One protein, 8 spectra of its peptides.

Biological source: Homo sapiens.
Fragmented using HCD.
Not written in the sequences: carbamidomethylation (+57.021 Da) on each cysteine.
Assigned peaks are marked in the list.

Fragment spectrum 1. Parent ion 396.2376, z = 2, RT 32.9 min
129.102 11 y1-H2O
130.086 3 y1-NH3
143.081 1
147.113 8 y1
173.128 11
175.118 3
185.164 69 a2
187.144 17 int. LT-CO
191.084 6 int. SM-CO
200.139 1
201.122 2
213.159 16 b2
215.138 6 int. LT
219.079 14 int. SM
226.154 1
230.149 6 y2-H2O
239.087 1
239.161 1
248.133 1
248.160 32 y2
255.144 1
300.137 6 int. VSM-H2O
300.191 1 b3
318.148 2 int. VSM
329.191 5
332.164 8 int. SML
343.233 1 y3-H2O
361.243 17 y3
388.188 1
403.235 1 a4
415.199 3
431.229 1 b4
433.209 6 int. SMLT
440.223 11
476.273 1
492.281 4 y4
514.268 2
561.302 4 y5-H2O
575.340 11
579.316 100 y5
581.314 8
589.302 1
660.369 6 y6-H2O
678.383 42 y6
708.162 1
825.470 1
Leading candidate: IVSMLTK - 99%

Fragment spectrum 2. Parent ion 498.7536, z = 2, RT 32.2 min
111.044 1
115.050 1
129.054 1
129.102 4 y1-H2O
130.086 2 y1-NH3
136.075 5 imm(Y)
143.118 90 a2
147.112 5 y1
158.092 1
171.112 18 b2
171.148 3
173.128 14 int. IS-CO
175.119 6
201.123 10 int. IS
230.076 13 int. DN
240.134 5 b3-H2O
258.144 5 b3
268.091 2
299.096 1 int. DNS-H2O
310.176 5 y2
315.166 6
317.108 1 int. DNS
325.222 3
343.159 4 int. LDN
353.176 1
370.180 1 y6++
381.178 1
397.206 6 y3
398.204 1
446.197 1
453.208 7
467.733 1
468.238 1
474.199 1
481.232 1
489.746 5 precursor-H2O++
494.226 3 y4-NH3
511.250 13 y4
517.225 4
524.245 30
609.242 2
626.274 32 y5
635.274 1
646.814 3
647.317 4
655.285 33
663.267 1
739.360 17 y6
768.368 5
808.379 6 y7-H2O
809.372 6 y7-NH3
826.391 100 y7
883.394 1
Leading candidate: GISLDNSYK - 99%

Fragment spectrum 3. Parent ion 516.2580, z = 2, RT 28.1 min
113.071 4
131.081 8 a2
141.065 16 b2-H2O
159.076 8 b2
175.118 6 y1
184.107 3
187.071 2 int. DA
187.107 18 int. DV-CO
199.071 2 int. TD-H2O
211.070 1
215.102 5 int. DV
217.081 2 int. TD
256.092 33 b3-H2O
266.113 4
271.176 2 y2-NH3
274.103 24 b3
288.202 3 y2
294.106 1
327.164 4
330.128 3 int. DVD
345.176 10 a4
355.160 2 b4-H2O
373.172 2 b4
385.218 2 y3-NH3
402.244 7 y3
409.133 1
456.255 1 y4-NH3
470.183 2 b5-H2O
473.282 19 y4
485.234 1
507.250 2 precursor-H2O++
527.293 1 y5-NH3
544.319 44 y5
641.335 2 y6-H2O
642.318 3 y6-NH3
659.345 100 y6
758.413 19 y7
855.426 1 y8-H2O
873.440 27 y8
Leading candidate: GTDVDAANLR - 99%

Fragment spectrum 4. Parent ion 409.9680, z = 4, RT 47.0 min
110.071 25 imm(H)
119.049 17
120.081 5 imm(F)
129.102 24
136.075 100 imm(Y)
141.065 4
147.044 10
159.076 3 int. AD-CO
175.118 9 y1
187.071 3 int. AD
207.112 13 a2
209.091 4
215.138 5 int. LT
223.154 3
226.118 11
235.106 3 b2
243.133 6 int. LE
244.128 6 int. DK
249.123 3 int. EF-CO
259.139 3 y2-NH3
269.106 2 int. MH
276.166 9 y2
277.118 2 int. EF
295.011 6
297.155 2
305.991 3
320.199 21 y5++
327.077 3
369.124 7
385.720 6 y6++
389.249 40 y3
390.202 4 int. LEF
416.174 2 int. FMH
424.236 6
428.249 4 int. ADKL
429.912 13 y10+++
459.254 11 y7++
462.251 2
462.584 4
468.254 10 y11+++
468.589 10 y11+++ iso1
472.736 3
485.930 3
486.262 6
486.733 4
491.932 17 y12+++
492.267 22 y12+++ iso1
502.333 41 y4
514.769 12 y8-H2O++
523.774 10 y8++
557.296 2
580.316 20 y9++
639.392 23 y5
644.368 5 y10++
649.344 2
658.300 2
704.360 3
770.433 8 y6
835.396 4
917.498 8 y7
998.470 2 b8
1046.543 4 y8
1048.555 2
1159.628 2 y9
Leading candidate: YADKLEFMHILTR - 99%

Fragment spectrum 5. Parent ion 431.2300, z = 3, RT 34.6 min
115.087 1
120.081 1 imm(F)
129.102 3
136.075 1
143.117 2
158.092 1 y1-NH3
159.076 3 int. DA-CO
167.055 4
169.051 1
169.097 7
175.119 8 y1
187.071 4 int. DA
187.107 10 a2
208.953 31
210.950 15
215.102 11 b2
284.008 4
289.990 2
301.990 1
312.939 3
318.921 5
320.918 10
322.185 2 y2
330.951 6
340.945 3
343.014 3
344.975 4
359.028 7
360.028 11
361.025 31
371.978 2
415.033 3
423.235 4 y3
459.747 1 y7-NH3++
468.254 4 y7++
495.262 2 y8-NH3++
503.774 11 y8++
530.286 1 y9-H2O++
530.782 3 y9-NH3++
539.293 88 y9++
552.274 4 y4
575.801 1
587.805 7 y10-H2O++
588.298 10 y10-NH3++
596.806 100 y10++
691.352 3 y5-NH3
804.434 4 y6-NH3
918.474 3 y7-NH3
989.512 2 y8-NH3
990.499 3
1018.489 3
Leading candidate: VDAANLRETFR - 99%

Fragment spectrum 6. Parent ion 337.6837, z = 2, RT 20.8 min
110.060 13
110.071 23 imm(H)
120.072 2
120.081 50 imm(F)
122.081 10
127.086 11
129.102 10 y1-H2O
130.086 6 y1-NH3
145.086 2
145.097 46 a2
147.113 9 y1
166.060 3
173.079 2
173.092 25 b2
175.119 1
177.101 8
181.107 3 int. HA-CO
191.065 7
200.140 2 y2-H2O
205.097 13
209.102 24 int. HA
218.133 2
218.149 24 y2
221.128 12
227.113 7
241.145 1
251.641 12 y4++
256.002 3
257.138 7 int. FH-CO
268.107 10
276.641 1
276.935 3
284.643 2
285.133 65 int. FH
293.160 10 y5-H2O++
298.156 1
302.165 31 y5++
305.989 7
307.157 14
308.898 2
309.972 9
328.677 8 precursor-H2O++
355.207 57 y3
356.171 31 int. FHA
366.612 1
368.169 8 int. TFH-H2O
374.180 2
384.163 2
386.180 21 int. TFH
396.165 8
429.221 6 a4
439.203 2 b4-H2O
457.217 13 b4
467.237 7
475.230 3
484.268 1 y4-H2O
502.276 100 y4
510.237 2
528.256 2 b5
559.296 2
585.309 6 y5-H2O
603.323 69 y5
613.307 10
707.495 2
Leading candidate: ATFHAK - 98%

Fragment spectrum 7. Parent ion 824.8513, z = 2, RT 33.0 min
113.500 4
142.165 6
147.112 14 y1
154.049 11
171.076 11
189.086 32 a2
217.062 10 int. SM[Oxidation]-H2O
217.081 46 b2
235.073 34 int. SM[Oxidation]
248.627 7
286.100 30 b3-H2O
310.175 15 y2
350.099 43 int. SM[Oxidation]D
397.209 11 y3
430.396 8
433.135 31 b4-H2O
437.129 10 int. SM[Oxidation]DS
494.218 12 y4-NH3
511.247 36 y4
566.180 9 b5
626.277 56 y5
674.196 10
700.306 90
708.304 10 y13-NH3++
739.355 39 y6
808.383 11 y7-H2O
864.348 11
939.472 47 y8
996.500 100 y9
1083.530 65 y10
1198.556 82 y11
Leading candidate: SESM[Oxidation]DSGISLDNSYK - 99%

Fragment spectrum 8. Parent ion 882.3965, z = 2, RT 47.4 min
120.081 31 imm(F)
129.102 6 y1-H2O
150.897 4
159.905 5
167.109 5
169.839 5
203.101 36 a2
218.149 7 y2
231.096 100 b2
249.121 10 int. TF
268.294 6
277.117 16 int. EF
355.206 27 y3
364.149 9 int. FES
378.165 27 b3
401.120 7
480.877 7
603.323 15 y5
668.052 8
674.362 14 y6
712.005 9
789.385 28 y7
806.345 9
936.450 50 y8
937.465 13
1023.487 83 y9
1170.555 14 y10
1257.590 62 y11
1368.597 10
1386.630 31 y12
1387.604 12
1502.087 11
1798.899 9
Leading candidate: TEFESFSFDATFHAK - 99%

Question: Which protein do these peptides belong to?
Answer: Caspase-3 (CASP3, P42574).

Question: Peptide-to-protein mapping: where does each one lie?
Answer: SESMDSGISLDNSYK (24-38), GISLDNSYK (30-38), GTDVDAANLR (66-75), VDAANLRETFR (69-79), YADKLEFMHILTR (226-238), TEFESFSFDATFHAK (245-259), ATFHAK (254-259), IVSMLTK (265-271).

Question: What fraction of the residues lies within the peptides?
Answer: covered=64; length=277 residues; coverage=23%